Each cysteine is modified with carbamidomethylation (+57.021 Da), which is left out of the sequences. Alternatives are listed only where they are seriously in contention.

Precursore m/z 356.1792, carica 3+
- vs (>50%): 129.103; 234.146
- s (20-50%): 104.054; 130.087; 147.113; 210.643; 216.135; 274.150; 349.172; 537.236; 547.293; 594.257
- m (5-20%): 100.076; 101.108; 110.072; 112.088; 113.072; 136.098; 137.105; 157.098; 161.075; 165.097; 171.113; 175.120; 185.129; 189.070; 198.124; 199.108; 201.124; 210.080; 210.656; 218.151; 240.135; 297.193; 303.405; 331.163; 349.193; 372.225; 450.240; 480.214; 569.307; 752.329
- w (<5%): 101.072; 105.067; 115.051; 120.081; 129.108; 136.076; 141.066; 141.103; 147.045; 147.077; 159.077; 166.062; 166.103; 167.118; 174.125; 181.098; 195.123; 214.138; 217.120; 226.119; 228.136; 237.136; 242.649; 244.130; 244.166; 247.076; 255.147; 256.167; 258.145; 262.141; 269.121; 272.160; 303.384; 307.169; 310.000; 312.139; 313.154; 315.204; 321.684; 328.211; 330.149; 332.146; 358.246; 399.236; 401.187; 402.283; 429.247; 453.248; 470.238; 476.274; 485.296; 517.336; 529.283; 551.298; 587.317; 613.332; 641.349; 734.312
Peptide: SKVGTGGMDSK
Estimated probability: 99%
Modified residues: none
Monoisotopic mass: 1065.5125 Da
Mass error: +3.1 ppm
Backbone bonds with an ion: 9 of 10
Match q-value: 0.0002
From protein: Delta-1-pyrroline-5-carboxylate synthase (P5CS, Q9VNW6)
Protein positions: 288-298
Species: Drosophila melanogaster
Precursor neutral mass: 1065.516 Da
Assignments:
101.11 immonium K
104.05 immonium M
115.05 int(GG)
129.10 y1-H2O
130.09 y1-NH3
141.07 int(GT-H2O)
147.11 y1
157.10 int(VG)
159.08 int(GT)
161.08 int(GM-CO)
189.07 int(GM)
198.12 b2-H2O
199.11 b2-NH3
216.14 b2
217.12 y2-NH3
228.14 b5-H2O^2
234.15 y2
240.14 int(VGT-H2O)
247.08 int(MD)
258.15 int(VGT)
269.12 y5^2
297.19 b3-H2O
315.20 b3
331.16 y3-H2O
332.15 y3-NH3
349.17 y3
372.23 b4
480.21 y4
537.24 y5
569.31 b7-H2O
587.32 b7
594.26 y6
734.31 y8-H2O
752.33 y8

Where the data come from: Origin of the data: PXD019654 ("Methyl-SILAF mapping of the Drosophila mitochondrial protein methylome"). Species sampled: Drosophila melanogaster. Enzyme: trypsin. Spectra were acquired by HCD fragmentation.